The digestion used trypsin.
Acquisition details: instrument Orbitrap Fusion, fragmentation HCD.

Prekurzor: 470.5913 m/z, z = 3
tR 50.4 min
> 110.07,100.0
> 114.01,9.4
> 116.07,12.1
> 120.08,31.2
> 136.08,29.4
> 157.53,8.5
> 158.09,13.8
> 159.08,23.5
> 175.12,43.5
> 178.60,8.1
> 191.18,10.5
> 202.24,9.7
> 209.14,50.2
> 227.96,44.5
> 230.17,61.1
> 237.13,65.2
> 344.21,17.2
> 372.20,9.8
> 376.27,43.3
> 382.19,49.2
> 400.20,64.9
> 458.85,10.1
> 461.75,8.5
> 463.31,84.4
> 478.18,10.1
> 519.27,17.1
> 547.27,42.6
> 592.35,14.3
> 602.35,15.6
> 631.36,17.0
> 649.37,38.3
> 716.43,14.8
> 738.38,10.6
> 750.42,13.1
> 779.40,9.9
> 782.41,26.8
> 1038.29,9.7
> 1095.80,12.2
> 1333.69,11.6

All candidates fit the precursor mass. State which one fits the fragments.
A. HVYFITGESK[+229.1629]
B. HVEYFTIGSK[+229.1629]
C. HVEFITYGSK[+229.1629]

Answer A: HVYFITGESK[+229.1629]. Matches among the b and y ions: 8 for A, 3 for B and 3 for C.

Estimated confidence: 0.99
Fragment ions: 110.07 = imm(H), 120.08 = imm(F), 136.08 = imm(Y), 159.08 = int TG, 209.14 = a2, 230.17 = whole tag, 237.13 = b2, 376.27 = y1, 382.19 = b3-H2O, 400.20 = b3, 463.31 = y2, 519.27 = a4, 547.27 = b4, 592.35 = y3, 631.36 = y4-H2O, 649.37 = y4, 750.42 = y5